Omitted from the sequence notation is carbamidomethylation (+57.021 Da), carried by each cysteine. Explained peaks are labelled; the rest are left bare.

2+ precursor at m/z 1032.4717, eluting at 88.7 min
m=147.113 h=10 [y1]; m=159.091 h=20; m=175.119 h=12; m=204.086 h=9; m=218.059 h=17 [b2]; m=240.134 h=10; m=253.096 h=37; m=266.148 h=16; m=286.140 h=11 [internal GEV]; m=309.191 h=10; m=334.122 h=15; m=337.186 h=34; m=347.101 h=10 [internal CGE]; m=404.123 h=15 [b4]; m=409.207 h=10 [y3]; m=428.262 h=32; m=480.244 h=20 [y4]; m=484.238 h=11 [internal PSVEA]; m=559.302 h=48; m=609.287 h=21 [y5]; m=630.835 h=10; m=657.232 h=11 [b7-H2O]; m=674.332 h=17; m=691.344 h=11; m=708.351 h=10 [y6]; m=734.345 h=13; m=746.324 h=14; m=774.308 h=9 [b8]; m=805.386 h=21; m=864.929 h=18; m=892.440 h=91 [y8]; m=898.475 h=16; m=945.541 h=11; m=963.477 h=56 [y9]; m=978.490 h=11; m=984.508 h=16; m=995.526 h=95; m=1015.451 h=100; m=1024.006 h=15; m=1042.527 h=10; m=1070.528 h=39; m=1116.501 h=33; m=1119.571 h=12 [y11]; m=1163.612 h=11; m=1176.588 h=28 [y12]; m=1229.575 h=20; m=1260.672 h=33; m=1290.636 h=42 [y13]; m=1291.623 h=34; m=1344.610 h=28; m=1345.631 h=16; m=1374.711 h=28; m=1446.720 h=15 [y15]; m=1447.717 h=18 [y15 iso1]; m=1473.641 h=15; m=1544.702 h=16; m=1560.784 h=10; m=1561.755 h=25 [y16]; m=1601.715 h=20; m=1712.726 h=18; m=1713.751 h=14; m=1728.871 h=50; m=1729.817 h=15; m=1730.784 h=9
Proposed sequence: GCGEVN(+0.98)GVNGGVAPSVEAFDK
How sure: 95%
Formula: C86H134N24O33S; Calculated monoisotopic mass: 2062.9266 Da; Precursor mass error: +1.1 ppm; Cleavages seen: 14 of 20; Source protein: Adenylyl cyclase-associated protein 2 (Cap2, Q9CYT6); Residues: 31-51; Organism: Mus musculus; Order not fixed by the main ion series: G1-C2, G3-E4, G7-V8, G11-V12, P14-S15, F19-D20

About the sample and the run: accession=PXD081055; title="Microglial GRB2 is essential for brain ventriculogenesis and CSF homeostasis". The sample was sourced from Mus musculus. Conditions of this sample: material: whole brain; genotype: wild type (Grb2 fl/fl control). The proteins underwent trypsin digestion. Fragmentation by HCD; spectra measured on Q Exactive Plus.